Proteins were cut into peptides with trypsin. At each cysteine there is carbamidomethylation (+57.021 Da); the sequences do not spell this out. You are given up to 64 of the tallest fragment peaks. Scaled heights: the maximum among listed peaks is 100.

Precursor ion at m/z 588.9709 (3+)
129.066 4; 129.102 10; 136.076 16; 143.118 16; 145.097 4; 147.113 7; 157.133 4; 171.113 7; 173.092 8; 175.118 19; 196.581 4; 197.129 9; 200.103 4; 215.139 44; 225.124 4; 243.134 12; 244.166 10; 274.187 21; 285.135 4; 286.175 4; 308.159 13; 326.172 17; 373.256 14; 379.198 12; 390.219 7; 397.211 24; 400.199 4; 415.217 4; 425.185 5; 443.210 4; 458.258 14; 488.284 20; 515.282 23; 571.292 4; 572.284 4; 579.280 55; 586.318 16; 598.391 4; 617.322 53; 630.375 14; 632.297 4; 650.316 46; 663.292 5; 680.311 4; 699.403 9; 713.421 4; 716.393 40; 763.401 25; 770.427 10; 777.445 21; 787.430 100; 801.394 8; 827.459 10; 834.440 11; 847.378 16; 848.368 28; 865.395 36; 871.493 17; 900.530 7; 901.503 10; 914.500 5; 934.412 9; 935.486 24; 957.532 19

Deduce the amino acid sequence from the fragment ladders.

Precursor m/z 588.9709, charge 3+, neutral mass 1763.891 Da.

y series, reading in from the C-terminus, initial value water plus a proton (19.018):
y1 175.118: +156.100 = R
y2 274.187: +99.069 = V
y3 373.256: +99.069 = V
y4 488.284: +115.028 = D
y5 617.322: +129.038 = E
y6 716.393: +99.071 = V
y7 787.430: +71.037 = A
y8 900.530: +113.100 = L/I
y9 957.532: +57.002 = G
Last y ion to whole peptide (MH+): 807.37 = residues not identified by this step

The b ladder begins at 1.007 (a proton) and is read from the N-terminus:
b? 680.311: +679.304 = residues not identified by this step
b? 865.395: +185.084 = a gap that may be A + N, or G + Q (this step gives no order)

Joining the ladders at b 680.311 and y 957.532: 128.06 = Q

Putting the steps together: [gap 679.304]QGLAVEDVVR. This is not a full sequence. Read L as L or I.

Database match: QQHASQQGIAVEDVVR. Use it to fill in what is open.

679.304 = QQHASQ (calculated 679.304)
Total: 1763.891 Da calculated, 1763.891 Da from the precursor.

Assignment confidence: secure
Peak identities: y7 = 787.430, y5 = 617.322, y6 = 716.393, b8 = 865.395, b8-NH3 = 848.368, y2 = 274.187, y4 = 488.284, y1 = 175.118, y9 = 957.532, b8-H2O = 847.378, y3 = 373.256, y8 = 900.530, b6-NH3 = 663.292, int. VEDV = 443.210, b6 = 680.311